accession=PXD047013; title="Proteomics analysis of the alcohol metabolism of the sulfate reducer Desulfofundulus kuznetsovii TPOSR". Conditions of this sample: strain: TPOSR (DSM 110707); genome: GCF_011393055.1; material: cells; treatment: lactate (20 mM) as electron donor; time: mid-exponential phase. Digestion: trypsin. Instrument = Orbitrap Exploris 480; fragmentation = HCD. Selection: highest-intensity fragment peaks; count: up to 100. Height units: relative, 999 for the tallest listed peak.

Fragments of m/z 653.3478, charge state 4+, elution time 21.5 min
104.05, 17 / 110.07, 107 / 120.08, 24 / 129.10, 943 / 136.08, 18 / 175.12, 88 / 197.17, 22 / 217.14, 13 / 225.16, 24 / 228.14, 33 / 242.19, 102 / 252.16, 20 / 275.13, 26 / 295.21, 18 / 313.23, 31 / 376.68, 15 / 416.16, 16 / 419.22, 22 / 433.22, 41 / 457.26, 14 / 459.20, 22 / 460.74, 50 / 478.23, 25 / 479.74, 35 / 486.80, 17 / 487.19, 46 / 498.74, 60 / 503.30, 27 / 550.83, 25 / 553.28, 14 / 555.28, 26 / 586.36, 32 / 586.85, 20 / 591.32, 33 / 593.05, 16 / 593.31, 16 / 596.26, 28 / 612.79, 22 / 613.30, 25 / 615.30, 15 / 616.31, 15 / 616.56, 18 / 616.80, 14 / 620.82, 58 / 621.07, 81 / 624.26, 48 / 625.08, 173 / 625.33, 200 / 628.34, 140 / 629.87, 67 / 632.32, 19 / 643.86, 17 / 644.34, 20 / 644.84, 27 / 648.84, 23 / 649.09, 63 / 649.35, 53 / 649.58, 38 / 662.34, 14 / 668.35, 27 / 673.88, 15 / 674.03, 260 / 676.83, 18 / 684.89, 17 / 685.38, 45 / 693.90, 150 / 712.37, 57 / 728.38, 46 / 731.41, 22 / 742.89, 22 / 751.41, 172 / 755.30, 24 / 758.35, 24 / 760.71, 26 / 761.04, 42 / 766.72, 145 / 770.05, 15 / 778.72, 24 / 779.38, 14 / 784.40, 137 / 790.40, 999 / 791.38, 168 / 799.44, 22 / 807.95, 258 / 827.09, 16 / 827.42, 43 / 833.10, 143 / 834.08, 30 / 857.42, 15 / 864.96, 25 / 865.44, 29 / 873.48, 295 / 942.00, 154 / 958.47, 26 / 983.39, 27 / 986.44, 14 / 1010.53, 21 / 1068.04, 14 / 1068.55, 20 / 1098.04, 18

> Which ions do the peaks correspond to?
104.05 is imm. M; 110.07 is imm. H; 136.08 is imm. Y; 175.12 is y1; 225.16 is b2-NH3; 242.19 is b2; 252.16 is y4 2+; 275.13 is internal HH; 295.21 is b3-H2O; 313.23 is b3; 416.16 is internal YDH; 433.22 is b7 2+; 478.23 is internal KAYD; 486.80 is y8 2+; 487.19 is internal AYDH; 498.74 is b8 2+; 503.30 is y4; 550.83 is y9 2+; 555.28 is b9 2+; 586.36 is y10 2+; 591.32 is b5; 593.05 is y20 4+; 612.79 is b10 2+; 625.08 is y21 4+; 625.33 is y21 4+ isotope; 628.34 is y16 3+; 629.87 is y11 2+; 648.84 is p-H2O 4+; 649.09 is p-NH3 4+; 649.35 is p-NH3 4+ isotope; 674.03 is y17 3+; 676.83 is b11 2+; 684.89 is y12-H2O 2+; 685.38 is y12-NH3 2+; 693.90 is y12 2+; 712.37 is y18 3+; 728.38 is b6; 731.41 is y6; 742.89 is y13-NH3 2+; 751.41 is y13 2+; 760.71 is b20 3+; 761.04 is b20 3+ isotope; 766.72 is y19 3+; 790.40 is y20 3+; 799.44 is y14-NH3 2+; 807.95 is y14 2+; 833.10 is y21 3+; 864.96 is y15-NH3 2+; 865.44 is b7; 873.48 is y15 2+; 942.00 is y16 2+; 1010.53 is y17 2+; 1068.04 is y18 2+

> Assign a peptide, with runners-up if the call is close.
LKAYDHHMLDQSAQKIVETARR 0.99